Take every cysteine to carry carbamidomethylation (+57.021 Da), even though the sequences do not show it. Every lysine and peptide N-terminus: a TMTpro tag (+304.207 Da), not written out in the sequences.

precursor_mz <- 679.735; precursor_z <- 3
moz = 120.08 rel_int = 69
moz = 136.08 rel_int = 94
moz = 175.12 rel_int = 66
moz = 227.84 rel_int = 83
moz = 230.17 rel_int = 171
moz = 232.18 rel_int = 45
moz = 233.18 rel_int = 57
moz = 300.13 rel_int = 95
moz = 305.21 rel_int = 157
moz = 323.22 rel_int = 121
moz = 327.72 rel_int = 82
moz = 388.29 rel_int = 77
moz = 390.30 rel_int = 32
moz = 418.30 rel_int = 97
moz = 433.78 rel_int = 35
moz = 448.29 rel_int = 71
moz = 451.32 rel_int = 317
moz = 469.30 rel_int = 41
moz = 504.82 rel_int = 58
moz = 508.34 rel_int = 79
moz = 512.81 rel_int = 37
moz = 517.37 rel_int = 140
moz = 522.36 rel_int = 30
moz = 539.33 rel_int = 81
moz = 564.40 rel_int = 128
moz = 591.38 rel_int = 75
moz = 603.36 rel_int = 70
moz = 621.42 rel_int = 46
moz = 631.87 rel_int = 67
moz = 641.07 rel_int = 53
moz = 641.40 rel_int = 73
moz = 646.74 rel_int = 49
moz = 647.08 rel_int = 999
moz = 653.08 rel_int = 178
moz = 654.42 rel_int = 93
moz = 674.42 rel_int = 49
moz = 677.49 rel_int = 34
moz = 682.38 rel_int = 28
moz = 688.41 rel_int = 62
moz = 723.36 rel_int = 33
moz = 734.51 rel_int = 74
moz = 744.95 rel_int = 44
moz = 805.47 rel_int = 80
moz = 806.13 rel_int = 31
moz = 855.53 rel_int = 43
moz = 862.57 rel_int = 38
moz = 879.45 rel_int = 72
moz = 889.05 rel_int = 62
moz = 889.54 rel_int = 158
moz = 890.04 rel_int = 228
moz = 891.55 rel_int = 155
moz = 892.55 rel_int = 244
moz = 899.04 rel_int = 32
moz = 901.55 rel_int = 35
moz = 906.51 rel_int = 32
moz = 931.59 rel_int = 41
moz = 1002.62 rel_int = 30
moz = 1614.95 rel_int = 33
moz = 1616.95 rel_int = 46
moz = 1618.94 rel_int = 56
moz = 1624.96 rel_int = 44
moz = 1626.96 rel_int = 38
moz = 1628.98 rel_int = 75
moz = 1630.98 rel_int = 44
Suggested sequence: KEAAS(ph)QGLLK
Confidence: very strong, 99%
Elemental formula: C69[13C]21H157N16[15N]6O27P; Theoretical neutral mass: 2036.1853 Da; Bond coverage: 8 of 9; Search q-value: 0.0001; Source protein: Protein phosphatase 1 regulatory subunit 16A (PPP1R16A, Q96I34); Organism: Homo sapiens; Residues whose order the peaks leave open: K1-E2
Fragment annotation: {"305.21": "intact tag", "433.78": "b2++", "451.32": "y1+", "469.30": "b3++", "504.82": "b4++", "539.33": "b5-H3PO4++", "564.40": "y2+", "603.36": "b6-H3PO4++", "631.87": "b7-H3PO4++", "647.08": "precursor-H3PO4+++", "677.49": "y3+", "688.41": "b8-H3PO4++", "734.51": "y4+", "744.95": "b9-H3PO4++", "862.57": "y5+", "931.59": "y6-H3PO4+", "1002.62": "y7-H3PO4+"}

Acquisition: Sample source (organism): Homo sapiens. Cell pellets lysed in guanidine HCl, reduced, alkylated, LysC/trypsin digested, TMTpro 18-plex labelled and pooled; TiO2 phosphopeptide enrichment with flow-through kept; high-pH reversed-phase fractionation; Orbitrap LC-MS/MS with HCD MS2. The sample: method: TMTpro 18-plex, Orbitrap HCD MS2. enzyme=trypsin. MS2 fragmentation method: HCD.